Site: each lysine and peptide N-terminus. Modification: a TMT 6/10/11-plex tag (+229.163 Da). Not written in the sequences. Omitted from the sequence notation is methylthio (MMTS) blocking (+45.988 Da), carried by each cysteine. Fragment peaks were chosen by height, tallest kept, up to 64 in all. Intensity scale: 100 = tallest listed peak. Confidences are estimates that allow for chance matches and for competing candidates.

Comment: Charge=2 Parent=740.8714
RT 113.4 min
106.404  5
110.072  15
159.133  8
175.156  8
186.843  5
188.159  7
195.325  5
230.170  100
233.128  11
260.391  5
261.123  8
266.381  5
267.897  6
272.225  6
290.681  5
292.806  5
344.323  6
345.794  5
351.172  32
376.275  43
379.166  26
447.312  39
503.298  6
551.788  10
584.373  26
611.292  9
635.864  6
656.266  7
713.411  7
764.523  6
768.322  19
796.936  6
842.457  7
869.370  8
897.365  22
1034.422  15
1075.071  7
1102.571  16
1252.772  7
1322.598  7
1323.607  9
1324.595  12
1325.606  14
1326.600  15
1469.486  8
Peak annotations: {"y1": 376.275, "y2": 447.312, "y3": 584.373, "y4": 713.411, "y5": 842.457, "y7": 1102.571, "y7(2+)": 551.788, "b1": 379.166, "b4": 768.322, "b5": 897.365, "b6": 1034.422, "a1": 351.172, "a3": 611.292, "a5": 869.370, "int. PY-CO": 233.128, "int. PY": 261.123, "int. PYEEH": 656.266, "imm(H)": 110.072, "whole tag": 230.170}
Matches:
- CPYEEHAK | 99%
PTMs: only the fixed ones; Monoisotopic mass: 1479.7256 Da; Precursor error: +1.8 ppm; Intensity explained: 70%; Bond coverage: 6 of 7; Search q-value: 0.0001; Protein's organism: Oryctolagus cuniculus; Neutral mass: 1479.728 Da; Order not fixed by the main ion series: P2-Y3

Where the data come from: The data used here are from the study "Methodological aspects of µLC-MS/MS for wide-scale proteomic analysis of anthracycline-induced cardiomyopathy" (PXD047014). Origin (species): Oryctolagus cuniculus. Sample conditions: strain: New Zealand White; material: left ventricular myocardium; tmt channels: daunorubicin-treated and saline control, 3 animals each. Protease used: trypsin. Spectra were recorded on Q Exactive using HCD fragmentation.